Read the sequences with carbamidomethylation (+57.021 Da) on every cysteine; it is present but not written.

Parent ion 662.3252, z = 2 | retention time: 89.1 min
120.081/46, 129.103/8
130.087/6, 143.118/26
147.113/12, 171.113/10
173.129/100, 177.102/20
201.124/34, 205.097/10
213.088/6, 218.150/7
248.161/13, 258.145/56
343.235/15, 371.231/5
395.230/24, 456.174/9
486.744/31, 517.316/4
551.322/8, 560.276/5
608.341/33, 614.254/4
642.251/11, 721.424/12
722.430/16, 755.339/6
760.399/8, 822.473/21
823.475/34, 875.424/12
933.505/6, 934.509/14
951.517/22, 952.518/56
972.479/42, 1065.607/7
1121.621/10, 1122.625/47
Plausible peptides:
1) GFFPDNEWIAK (confidence 0.99)
Error: +4.8 ppm
Intensity explained: 33%
Bonds covered: 7 of 10
Protein match: Copper amine oxidase-like protein (Moth_2343, Q2RG10)
Position in protein: 600-610
Protein's organism: Moorella thermoacetica
Observed mass: 1322.636 Da
Residues the ladder does not order: G1-F2, N6-E7, W8-I9
Peak labels: {"imm F": 120.081, "y1-H2O": 129.103, "y1-NH3": 130.087, "y1": 147.113, "a2": 177.102, "y2-NH3": 201.124, "b2": 205.097, "y2": 218.150, "PDNE internal": 456.174, "y8 2+": 486.744, "y4": 517.316, "y9 2+": 560.276, "PDNEW internal": 642.251, "PDNEWI internal": 755.339, "y6": 760.399, "y7": 875.424, "y8": 972.479}

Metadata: Biological source: Moorella thermoacetica ATCC 39073. Proteins extracted with 1% SDS and 8 M urea, sonicated, trypsin digested, C18 spin column cleanup; EASY-nano-LC 1200 coupled to Orbitrap Fusion Lumos, DDA, label-free. The sample: strain: ATCC 39073. Cleaved with trypsin. For these measurements the instrument was Orbitrap Fusion Lumos and fragmentation was done by HCD.